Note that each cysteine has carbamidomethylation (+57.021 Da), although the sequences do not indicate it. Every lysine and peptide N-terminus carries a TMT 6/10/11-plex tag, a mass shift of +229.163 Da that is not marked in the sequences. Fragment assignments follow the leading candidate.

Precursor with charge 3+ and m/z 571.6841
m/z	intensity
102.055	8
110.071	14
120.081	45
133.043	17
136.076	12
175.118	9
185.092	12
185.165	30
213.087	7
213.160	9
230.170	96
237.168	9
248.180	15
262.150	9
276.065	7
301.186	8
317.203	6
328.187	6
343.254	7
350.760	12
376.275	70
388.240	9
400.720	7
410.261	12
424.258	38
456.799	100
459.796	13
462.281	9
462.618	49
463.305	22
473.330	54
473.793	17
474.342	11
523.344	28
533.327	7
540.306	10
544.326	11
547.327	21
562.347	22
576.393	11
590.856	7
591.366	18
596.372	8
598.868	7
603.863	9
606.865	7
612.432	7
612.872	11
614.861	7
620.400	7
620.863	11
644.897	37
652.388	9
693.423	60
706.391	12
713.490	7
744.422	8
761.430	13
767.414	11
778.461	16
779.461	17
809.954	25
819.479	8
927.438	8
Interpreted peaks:
102.055	immonium E
120.081	immonium F
230.170	intact tag
237.168	y2++
376.275	y1
424.258	b3++
473.330	y2
473.793	b4++
547.327	b5++
620.400	y3
620.863	b6++
Leading candidate: KMEVFFPK
Confidence in the match: almost certain
Modifications: only the fixed ones
Chemical formula: C74[13C]12H136N13[15N]3O17S
Calculated mass: 1712.0304 Da
Precursor mass error: +0.1 ppm
Matched intensity: 32%
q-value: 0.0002
From protein: SERPINA10 protein (SERPINA10, A5PJ69)
Position in protein: 340-347
Taxon: Bos taurus
Precursor neutral mass: 1712.030 Da

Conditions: Material from Bos taurus was analysed. The sample: material: serum; time: 12-24 h after calving; mixed groups: retained placenta and physiologic puerperium samples plus pooled internal standard. Cleaved with trypsin. Data were collected on Q Exactive.